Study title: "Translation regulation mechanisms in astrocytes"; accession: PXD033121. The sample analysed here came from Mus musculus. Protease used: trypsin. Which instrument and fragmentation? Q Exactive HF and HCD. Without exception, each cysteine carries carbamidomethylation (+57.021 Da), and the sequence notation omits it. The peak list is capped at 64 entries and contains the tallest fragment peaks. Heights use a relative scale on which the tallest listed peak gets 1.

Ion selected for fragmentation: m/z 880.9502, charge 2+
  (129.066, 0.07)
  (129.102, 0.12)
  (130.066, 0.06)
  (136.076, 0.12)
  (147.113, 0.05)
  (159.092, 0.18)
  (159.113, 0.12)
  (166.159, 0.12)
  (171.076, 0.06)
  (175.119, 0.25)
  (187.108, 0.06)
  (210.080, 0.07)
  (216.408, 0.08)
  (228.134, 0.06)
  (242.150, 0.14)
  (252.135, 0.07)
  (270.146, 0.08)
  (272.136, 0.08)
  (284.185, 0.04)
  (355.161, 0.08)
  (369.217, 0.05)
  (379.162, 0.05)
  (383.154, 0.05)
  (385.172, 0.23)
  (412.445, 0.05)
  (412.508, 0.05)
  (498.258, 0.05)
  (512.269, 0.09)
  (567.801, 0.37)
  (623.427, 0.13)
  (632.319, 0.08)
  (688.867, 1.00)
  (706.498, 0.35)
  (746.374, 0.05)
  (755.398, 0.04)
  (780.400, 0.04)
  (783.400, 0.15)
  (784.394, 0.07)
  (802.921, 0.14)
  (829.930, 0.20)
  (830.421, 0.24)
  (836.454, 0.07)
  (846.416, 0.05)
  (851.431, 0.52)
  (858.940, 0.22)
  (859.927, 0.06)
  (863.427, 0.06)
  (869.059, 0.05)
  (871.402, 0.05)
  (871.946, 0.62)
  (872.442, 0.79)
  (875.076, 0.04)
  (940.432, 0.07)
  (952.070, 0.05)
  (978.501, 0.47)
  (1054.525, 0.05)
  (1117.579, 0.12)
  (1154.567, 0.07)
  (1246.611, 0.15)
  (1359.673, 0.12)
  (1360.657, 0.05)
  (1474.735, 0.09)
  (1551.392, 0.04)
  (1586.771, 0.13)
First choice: [Acetyl]-NLDIERPTYTNLNR, probability 0.75
Precursor neutral mass: 1759.886 Da
Peak identities:
688.867: y11²⁺
872.442: precursor-NH3²⁺
871.946: precursor-H2O²⁺
978.501: y8
567.801: y9²⁺
175.119: y1
385.172: b3
783.400: b6
1246.611: y10-NH3
802.921: y13²⁺
242.150: a2
1586.771: b13
1117.579: y9-NH3
136.076: immonium Y
1359.673: b11
1474.735: y12-NH3
270.146: b2
632.319: y10²⁺
272.136: y2-NH3
252.135: b2-H2O
129.066: a1
863.427: b7-NH3
228.134: NL internal
379.162: YTN internal
498.258: b4
746.374: y12²⁺
780.400: y6